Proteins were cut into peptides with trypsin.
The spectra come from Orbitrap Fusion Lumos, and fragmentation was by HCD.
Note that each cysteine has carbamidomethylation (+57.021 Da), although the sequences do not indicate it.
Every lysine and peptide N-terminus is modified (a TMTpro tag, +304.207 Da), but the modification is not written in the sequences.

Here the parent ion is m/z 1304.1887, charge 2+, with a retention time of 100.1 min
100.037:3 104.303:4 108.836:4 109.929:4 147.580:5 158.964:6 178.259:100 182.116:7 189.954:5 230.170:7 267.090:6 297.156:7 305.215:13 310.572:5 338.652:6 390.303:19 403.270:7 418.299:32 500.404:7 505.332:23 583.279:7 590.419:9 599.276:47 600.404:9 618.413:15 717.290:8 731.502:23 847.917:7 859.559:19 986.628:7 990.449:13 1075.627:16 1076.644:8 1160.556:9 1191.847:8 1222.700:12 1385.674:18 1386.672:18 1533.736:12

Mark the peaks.
m/z 599.28: y5
m/z 990.45: y8
m/z 1160.56: y10
m/z 1385.67: y12
m/z 418.30: b1
m/z 505.33: b2
m/z 618.41: b3
m/z 731.50: b4
m/z 859.56: b5
m/z 1075.63: b7
m/z 1222.70: b8
m/z 600.40: b3-H2O
m/z 390.30: a1
m/z 590.42: a3
m/z 297.16: internal PQA
m/z 305.22: cleaved tag
m/z 1386.67: y12 M+1

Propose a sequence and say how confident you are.
ISLLQSEFPQAVYIDSYSSR, confident

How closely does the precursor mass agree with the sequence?
The theoretical value, m/z 1304.1849, yields a relative error of +2.9 ppm.

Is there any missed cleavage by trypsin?
No.

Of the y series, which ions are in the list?
y5, y8, y10 and y12.

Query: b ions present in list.
b1, b2, b3, b4, b5, b7 and b8.